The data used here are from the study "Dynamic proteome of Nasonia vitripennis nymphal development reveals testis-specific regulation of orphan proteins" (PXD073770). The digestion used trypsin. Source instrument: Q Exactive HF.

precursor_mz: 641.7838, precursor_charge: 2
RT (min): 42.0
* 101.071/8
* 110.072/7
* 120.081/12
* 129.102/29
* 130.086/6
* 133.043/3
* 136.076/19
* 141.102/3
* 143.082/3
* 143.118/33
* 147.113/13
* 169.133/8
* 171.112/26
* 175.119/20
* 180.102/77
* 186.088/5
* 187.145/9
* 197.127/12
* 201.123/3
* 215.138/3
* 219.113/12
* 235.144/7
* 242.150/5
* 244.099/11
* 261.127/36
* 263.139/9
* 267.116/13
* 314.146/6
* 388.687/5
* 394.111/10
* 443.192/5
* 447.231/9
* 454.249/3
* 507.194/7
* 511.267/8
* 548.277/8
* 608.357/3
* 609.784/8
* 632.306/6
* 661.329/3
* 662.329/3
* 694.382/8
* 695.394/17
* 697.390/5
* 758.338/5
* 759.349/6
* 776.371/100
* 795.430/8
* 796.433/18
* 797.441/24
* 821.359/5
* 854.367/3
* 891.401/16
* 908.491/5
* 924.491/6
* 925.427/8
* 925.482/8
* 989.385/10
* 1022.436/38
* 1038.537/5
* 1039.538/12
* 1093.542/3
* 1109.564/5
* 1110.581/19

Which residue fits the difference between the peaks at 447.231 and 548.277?
The difference is 101.046, which corresponds to threonine (T), residue mass 101.048.

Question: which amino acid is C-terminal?
R = arginine.

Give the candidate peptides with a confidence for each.
LM[Oxidation]MDPMTGTNR - confident, 99%

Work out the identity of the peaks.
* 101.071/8 ?
* 110.072/7 ?
* 120.081/12 ?
* 129.102/29 ?
* 130.086/6 ?
* 133.043/3 ?
* 136.076/19 ?
* 141.102/3 ?
* 143.082/3 ?
* 143.118/33 ?
* 147.113/13 ?
* 169.133/8 ?
* 171.112/26 ?
* 175.119/20 y1
* 180.102/77 ?
* 186.088/5 ?
* 187.145/9 ?
* 197.127/12 b2-CH4SO
* 201.123/3 ?
* 215.138/3 ?
* 219.113/12 ?
* 235.144/7 ?
* 242.150/5 ?
* 244.099/11 ?
* 261.127/36 b2
* 263.139/9 ?
* 267.116/13 ?
* 314.146/6 ?
* 388.687/5 y7(2+)
* 394.111/10 internal M[Oxidation]MD
* 443.192/5 b4-CH4SO
* 447.231/9 y4
* 454.249/3 ?
* 507.194/7 b4
* 511.267/8 ?
* 548.277/8 y5
* 608.357/3 ?
* 609.784/8 parent-CH4SO(2+)
* 632.306/6 ?
* 661.329/3 ?
* 662.329/3 ?
* 694.382/8 ?
* 695.394/17 ?
* 697.390/5 ?
* 758.338/5 ?
* 759.349/6 y7-NH3
* 776.371/100 y7
* 795.430/8 ?
* 796.433/18 ?
* 797.441/24 ?
* 821.359/5 ?
* 854.367/3 ?
* 891.401/16 y8
* 908.491/5 ?
* 924.491/6 ?
* 925.427/8 ?
* 925.482/8 ?
* 989.385/10 ?
* 1022.436/38 y9
* 1038.537/5 ?
* 1039.538/12 ?
* 1093.542/3 ?
* 1109.564/5 ?
* 1110.581/19 ?

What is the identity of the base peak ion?
The ion at m/z 776.371 is y7, corresponding to the last 7 residues (PMTGTNR), charge 1+.

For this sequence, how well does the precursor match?
Using the theoretical m/z of 641.7831, one obtains an error of +1.2 ppm.

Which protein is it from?
RRM domain-containing protein (A0A7M7QAP7), residues 269 to 279 (other genes whose proteins hold it: 25).

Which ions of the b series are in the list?
b2 and b4.